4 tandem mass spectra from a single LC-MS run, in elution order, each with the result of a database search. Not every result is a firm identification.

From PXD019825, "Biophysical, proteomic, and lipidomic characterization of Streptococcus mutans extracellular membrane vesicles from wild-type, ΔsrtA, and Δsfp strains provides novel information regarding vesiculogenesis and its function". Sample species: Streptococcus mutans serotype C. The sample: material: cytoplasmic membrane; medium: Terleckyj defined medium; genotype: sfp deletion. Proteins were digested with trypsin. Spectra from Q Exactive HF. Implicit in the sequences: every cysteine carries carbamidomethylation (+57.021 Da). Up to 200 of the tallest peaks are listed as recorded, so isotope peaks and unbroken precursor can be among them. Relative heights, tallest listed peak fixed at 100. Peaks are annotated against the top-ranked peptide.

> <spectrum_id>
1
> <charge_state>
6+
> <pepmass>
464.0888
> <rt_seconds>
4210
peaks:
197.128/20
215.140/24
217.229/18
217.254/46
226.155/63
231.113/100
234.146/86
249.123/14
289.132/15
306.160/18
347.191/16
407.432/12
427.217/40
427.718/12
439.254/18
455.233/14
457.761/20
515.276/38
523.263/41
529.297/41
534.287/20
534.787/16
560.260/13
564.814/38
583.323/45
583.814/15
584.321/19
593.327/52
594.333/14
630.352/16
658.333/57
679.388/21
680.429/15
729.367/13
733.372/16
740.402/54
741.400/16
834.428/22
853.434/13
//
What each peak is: y2 at 234.146; y5 at 560.260; y7 at 853.434; y7²⁺ at 427.217; y9²⁺ at 534.287; y10²⁺ at 583.814; b5-H2O at 583.323; a2 at 249.123; y7²⁺ isotope at 427.718; y9²⁺ isotope at 534.787; y10²⁺ isotope at 584.321
Likeliest peptide: EFPKVIEIKIEGTEVTLHRPNDSK (low, 60%)

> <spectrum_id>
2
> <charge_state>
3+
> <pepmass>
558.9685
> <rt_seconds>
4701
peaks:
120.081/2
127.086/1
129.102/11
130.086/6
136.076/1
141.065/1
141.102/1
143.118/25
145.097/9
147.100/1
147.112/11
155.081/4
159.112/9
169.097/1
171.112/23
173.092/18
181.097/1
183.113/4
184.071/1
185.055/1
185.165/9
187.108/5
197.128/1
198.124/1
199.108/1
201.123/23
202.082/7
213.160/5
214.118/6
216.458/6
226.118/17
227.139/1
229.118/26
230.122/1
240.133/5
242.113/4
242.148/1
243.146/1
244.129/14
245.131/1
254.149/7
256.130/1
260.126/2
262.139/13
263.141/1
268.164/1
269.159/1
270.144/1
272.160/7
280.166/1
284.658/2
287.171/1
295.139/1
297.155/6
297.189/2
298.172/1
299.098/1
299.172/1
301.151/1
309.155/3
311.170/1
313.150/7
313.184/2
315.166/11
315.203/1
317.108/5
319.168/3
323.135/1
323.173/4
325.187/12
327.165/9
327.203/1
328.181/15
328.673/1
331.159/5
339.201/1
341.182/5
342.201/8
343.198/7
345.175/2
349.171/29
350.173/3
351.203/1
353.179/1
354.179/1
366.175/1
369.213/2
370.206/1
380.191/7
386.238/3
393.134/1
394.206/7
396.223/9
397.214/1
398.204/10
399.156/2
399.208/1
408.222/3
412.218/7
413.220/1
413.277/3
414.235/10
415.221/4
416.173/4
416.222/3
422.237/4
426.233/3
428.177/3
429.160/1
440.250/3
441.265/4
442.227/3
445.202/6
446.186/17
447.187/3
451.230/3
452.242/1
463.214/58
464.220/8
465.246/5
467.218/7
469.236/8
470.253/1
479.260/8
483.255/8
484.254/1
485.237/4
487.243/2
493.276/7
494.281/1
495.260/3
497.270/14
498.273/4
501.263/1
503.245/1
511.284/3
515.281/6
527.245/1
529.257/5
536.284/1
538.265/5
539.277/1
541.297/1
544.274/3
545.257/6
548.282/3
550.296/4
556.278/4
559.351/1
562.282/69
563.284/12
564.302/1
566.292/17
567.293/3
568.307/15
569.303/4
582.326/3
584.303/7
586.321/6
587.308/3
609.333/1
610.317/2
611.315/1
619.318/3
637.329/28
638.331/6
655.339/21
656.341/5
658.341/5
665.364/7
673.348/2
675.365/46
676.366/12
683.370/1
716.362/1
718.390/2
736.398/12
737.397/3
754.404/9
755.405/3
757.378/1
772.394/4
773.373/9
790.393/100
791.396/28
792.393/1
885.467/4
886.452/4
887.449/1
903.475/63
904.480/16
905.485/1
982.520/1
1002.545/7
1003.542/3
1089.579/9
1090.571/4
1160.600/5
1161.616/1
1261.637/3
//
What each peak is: y1 at 147.112; y2 at 262.139; y3 at 349.171; y4 at 463.214; y5 at 562.282; y6 at 675.365; y7 at 790.393; y8 at 903.475; y8²⁺ at 452.242; y9 at 1002.545; y10 at 1089.579; b2 at 171.112; b3 at 272.160; b4 at 343.198; b5 at 414.235; b6 at 515.281; b7 at 586.321; b8 at 673.348; y1-H2O at 129.102; y1-NH3 at 130.086; y2-H2O at 244.129; y3-H2O at 331.159; y4-H2O at 445.202; y4-NH3 at 446.186; y5-H2O at 544.274; y5-NH3 at 545.257; y6-NH3 at 658.341; y8-H2O at 885.467; y8-NH3 at 886.452; y10-H2O²⁺ at 536.284; b3-H2O at 254.149; b4-H2O at 325.187; b5-H2O at 396.223; b6-H2O at 497.270; b7-H2O at 568.307; b8-H2O at 655.339; b9-H2O at 754.404; b11-H2O at 982.520; a2 at 143.118; a4 at 315.203; a5 at 386.238; int. AT-CO at 145.097; int. AT-H2O at 155.081; int. SV-CO at 159.112; int. SV-H2O at 169.097; int. AT at 173.092; int. NS-H2O at 184.071; int. VL-CO at 185.165; int. SV at 187.108; int. LD-CO at 201.123; int. NS at 202.082; int. VL at 213.160; int. VN at 214.118; int. LD at 229.118; int. TAS-H2O at 242.113; int. TAS at 260.126; int. NSD-H2O at 299.098; int. VNS at 301.151; int. ATAA at 315.166; int. NSD at 317.108; int. IVN at 327.203; int. LDI at 342.201; int. TAAT at 345.175; int. DIVN at 442.227; int. LD isotope at 230.122; y2-H2O isotope at 245.131; y2 isotope at 263.141; y3 isotope at 350.173; y4-NH3 isotope at 447.187; y4 isotope at 464.220; b6-H2O isotope at 498.273; y5 isotope at 563.284; b8-H2O isotope at 656.341; y6 isotope at 676.366; b9-H2O isotope at 755.405; y7 isotope at 791.396; y7 2nd isotope at 792.393; y8-NH3 isotope at 887.449; y8 isotope at 904.480; y8 2nd isotope at 905.485; y9 isotope at 1003.542
Likeliest peptide: VATAATASVLDIVNSDK (high, 99%)

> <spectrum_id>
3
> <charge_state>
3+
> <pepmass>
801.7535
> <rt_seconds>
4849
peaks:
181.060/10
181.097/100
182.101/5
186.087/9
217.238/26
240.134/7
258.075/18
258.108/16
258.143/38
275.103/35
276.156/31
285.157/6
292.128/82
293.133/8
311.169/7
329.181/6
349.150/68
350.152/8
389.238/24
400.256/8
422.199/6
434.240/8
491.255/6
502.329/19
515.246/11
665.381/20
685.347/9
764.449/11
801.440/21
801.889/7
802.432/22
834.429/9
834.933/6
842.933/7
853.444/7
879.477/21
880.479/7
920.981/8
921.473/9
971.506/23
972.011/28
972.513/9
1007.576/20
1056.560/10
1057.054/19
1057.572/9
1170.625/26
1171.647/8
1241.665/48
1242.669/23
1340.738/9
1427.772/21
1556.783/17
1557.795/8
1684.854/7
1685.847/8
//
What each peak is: y2 at 276.156; y3 at 389.238; y4 at 502.329; y5 at 665.381; y6 at 764.449; y7 at 879.477; y8 at 1007.576; y9 at 1170.625; y10 at 1241.665; y11 at 1340.738; y12 at 1427.772; y13 at 1556.783; y14 at 1684.854; y14²⁺ at 842.933; y16²⁺ at 920.981; y17²⁺ at 971.506; y19²⁺ at 1056.560; b2 at 292.128; b3 at 349.150; y2-H2O at 258.143; y14-NH3²⁺ at 834.429; b2-NH3 at 275.103; int. QG at 186.087; int. QE at 258.108; int. GITG at 329.181; b2 isotope at 293.133; b3 isotope at 350.152; y14-NH3²⁺ isotope at 834.933; y7 isotope at 880.479; y17²⁺ isotope at 972.011; y17²⁺ 2nd isotope at 972.513; y19²⁺ isotope at 1057.054; y10 isotope at 1242.669; y13 isotope at 1557.795; y14 isotope at 1685.847
Likeliest peptide: YQGITGVQESVAYKDVYLIEK (high, 99%)

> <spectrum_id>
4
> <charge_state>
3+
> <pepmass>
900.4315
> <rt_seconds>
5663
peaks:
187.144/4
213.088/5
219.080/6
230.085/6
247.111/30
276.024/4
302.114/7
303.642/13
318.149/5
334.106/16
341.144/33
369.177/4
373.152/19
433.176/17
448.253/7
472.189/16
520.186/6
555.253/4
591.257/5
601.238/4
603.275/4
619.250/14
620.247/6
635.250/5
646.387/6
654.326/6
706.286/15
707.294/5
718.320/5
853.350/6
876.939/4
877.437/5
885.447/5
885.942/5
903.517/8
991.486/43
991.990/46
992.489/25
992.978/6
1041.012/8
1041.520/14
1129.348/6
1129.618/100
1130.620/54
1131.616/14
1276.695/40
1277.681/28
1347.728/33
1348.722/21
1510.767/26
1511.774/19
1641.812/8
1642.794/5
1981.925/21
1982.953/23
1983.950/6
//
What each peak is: y4 at 448.253; y6 at 646.387; y8 at 903.517; y10 at 1129.618; y11 at 1276.695; y12 at 1347.728; y13 at 1510.767; y14 at 1641.812; y15²⁺ at 885.447; y17 at 1981.925; y17²⁺ at 991.486; y18²⁺ at 1041.012; b2 at 247.111; b3 at 318.149; b4 at 433.176; b5 at 619.250; b6 at 718.320; y15-NH3²⁺ at 876.939; b4-CH4SO at 369.177; b5-CH4SO at 555.253; b5-H2O at 601.238; b6-CH4SO at 654.326; a5 at 591.257; int. PD at 213.088; int. M(+15.99)A at 219.080; int. DW at 302.114; int. M(+15.99)AD at 334.106; int. PDQ at 341.144; int. ADW at 373.152; int. M(+15.99)ADW at 520.186; int. PDQMY at 635.250; int. PDQMYA at 706.286; int. PDQMYA isotope at 707.294; y15-NH3²⁺ isotope at 877.437; y15²⁺ isotope at 885.942; y17²⁺ isotope at 991.990; y17²⁺ 2nd isotope at 992.489; y18²⁺ isotope at 1041.520; y10 isotope at 1130.620; y10 2nd isotope at 1131.616; y12 isotope at 1348.722; y13 isotope at 1511.774
Likeliest peptide: VM(+15.99)ADWVPDQMYAFPEKEVVTATR (high, 99%)